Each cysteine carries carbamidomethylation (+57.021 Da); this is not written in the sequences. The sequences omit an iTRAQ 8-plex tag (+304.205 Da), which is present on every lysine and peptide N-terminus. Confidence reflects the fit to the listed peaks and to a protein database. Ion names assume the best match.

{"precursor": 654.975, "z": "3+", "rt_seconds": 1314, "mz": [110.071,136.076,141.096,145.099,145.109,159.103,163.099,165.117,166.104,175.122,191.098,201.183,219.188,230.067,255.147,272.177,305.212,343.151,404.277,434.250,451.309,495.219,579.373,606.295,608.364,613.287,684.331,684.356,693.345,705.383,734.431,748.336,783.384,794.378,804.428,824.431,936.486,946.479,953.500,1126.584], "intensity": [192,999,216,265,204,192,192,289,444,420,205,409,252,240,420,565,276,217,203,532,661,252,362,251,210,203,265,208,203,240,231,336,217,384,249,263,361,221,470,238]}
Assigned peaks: [(175.12, "y1 +R"), (272.18, "y2 +P"), (748.34, "y6"), (404.28, "b1 +V"), (608.36, "b3 +GF"), (824.43, "b5 +TD"), (953.50, "b6 +E"), (255.15, "y2-NH3"), (136.08, "Y immonium")]
Interpretation: VGFTDEYVAEM[Oxidation]EPR - very strong, 99%
Calculated monoisotopic mass: 1961.9347 Da; Matched intensity: 31%; Cleavages seen: 7 of 13; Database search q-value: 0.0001; Residues whose order the peaks leave open: G2-F3, T4-D5, Y7-V8, A9-E12

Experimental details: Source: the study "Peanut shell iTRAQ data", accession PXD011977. Species of origin: Arachis hypogaea. Conditions of this sample: run type: fraction series; material: shell; extract: high-pH reversed-phase peptide fraction; itraq channels: mixed treatment conditions. The proteins underwent trypsin digestion. Instrument | TripleTOF 5600.